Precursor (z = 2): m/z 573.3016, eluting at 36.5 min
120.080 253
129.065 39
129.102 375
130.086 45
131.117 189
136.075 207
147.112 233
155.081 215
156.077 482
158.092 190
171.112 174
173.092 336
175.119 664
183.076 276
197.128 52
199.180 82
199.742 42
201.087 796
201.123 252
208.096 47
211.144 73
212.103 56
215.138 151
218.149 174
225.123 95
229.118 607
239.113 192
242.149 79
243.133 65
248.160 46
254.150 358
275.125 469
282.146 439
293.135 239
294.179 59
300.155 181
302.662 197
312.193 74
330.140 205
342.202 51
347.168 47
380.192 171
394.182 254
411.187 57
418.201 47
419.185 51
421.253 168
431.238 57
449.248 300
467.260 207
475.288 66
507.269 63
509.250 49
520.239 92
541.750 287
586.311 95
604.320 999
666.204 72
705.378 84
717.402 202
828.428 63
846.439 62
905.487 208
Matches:
  EAVELPLTHH - confident
Modifications: none; Molecular formula: C51H80N14O16; Calculated monoisotopic mass: 1144.5877 Da; Explained intensity: 46%; Backbone bonds with an ion: 8 of 9; Order not shown by the fragments: E1-A2
Assigned peaks:
156.077 → y1
293.135 → y2
394.182 → y3
507.269 → y4
604.320 → y5
302.662 → y5^2+
717.402 → y6
846.439 → y7
201.087 → b2
300.155 → b3
275.125 → y2-H2O
586.311 → y5-H2O
828.428 → y7-H2O
183.076 → b2-H2O
282.146 → b3-H2O
411.187 → b4-H2O
173.092 → a2
294.179 → int PLT-H2O
312.193 → int PLT
342.202 → int VEL
449.248 → int PLTH

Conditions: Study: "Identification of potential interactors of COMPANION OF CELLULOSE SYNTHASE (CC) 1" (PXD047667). Sample origin: Arabidopsis thaliana. Sample details: material: seedlings; time: 10 days growth; medium: liquid half-strength Murashige and Skoog with 1% sucrose; extract: microsomal fraction, anti-GFP immunoprecipitation. Enzyme used for proteolysis: trypsin. Instrument: Q Exactive HF, HCD.